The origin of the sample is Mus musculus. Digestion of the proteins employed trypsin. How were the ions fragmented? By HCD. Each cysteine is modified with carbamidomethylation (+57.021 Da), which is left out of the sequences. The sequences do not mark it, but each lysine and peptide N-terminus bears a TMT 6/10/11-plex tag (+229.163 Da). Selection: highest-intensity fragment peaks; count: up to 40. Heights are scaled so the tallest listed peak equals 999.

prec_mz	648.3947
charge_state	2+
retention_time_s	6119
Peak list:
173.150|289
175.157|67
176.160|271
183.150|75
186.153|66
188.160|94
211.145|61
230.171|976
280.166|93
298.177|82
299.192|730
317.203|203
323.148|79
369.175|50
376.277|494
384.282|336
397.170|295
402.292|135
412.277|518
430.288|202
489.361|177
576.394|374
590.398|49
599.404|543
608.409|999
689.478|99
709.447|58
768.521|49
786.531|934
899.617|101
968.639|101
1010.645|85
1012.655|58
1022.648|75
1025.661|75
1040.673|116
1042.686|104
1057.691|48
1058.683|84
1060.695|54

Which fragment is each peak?
230.171,intact tag
280.166,int PLS-H2O
298.177,int PLS
369.175,a1
376.277,y1
397.170,b1
412.277,b2-H3PO4
489.361,y2
576.394,y3
599.404,p-H3PO4++
689.478,y4
709.447,b5-H3PO4
768.521,y5-H2O
786.531,y5
899.617,y6

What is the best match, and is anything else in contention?
* S(+79.97)IPLSIK (near certain)

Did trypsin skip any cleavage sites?
None.